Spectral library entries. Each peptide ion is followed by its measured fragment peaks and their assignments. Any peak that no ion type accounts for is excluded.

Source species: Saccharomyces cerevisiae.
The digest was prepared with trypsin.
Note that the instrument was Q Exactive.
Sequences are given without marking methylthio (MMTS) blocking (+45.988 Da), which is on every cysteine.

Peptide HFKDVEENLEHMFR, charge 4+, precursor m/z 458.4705
- 175.119 -> 58 y1
- 200.139 -> 14 int. NL-28
- 201.123 -> 90 int. VE-28
- 216.097 -> 19 int. EN-28
- 228.133 -> 7 int. NL
- 229.118 -> 27 int. VE
- 241.081 -> 8 int. EE-18
- 244.092 -> 19 int. EN
- 257.138 -> 18 a2
- 259.091 -> 9 int. EE
- 264.631 -> 31 b4^2+
- 285.133 -> 29 b2
- 295.645 -> 47 y4^2+
- 322.187 -> 52 y2
- 453.227 -> 93 y3
- 510.247 -> 17 b4-18
- 528.253 -> 23 b4
- 590.286 -> 100 y4
- 594.263 -> 7 y9-17^2+
- 719.327 -> 52 y5
- 946.445 -> 15 y7
Confidence: near certain, 99%

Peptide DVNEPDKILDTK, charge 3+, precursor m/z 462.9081
- 102.055 -> 10 imm E
- 129.102 -> 44 y1-18
- 130.086 -> 13 y1-17
- 147.112 -> 23 y1
- 187.107 -> 100 a2
- 215.102 -> 9 b2
- 248.160 -> 41 y2
- 341.181 -> 11 int. PDK
- 465.267 -> 8 y8^2+
- 476.268 -> 10 y4
- 589.357 -> 9 y5
- 682.372 -> 14 int. PDKILD
- 929.530 -> 20 y8
Confidence: near certain, 99%

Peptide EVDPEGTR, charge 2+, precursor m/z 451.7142
- 70.066 -> 30 imm P
- 72.081 -> 20 imm V
- 84.045 -> 8 imm E-18
- 88.040 -> 13 imm D
- 102.055 -> 10 a1
- 158.092 -> 5 y1-17
- 175.118 -> 13 y1
- 185.091 -> 5 int. DP-28
- 199.106 -> 5 int. PE-28
- 201.122 -> 47 a2
- 211.107 -> 27 b2-18
- 213.085 -> 4 int. DP
- 227.101 -> 7 int. PE
- 229.117 -> 5 b2
- 271.139 -> 5 y5-18^2+
- 280.144 -> 52 y5^2+
- 326.133 -> 9 b3-18
- 333.187 -> 34 y3
- 337.658 -> 2 y6^2+
- 342.127 -> 2 int. DPE
- 444.216 -> 5 y4-18
- 462.228 -> 22 y4
- 541.271 -> 4 y5-18
- 542.257 -> 4 y5-17
- 559.281 -> 100 y5
- 674.308 -> 18 y6
Confidence: near certain, 99%